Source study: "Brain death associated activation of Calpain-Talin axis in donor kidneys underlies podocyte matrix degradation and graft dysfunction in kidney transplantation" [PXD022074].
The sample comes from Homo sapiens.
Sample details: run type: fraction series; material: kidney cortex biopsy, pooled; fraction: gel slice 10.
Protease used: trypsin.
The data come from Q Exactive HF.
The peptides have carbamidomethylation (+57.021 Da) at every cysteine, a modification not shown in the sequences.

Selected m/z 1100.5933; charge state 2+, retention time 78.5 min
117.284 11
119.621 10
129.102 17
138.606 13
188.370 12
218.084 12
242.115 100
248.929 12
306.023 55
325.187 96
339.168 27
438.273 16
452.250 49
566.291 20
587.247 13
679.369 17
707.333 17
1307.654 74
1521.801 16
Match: (+26.02)-TNPLNITLPFSFIDYYKK
Estimated probability: 40%
Not ruled out: another sequence or form 60%
Marked peaks:
- y1-H2O, 129.102
- b2, 242.115
- int NPL, 325.187
- b3, 339.168
- y3, 438.273
- b4, 452.250
- b5, 566.291
- b6, 679.369
- y10, 1307.654
- y12, 1521.801